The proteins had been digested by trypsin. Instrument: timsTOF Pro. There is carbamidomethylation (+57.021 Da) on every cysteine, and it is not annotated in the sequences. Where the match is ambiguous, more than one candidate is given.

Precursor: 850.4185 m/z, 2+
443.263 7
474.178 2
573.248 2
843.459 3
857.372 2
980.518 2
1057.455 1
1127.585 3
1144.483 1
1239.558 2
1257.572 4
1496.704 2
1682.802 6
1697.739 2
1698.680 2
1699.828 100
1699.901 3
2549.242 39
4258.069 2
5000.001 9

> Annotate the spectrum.
y5 (443.26), y9 (843.46), y10 +H (980.52), y11 +F (1127.59), b4 (474.18), b5 +V (573.25), b7 +FH (857.37), b9 +AE (1057.46), b10 +S (1144.48), b11 +I (1257.57), b14 +PAA (1496.70), b11-18 (1239.56), prec (1699.83)

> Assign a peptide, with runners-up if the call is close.
CNQAVFHAESIPAAGK (prob. 0.99)

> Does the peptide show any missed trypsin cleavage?
None.

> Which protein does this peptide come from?
LIM zinc-binding domain-containing protein (EDS130_LOCUS9496, A0A813Z8G7, Adineta ricciae), residues 49 to 64 (other genes whose proteins hold it: 7).

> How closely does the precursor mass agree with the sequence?
The theoretical m/z is 850.4147, which gives an error of +4.5 ppm.

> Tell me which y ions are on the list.
y5, y9, y10 and y11.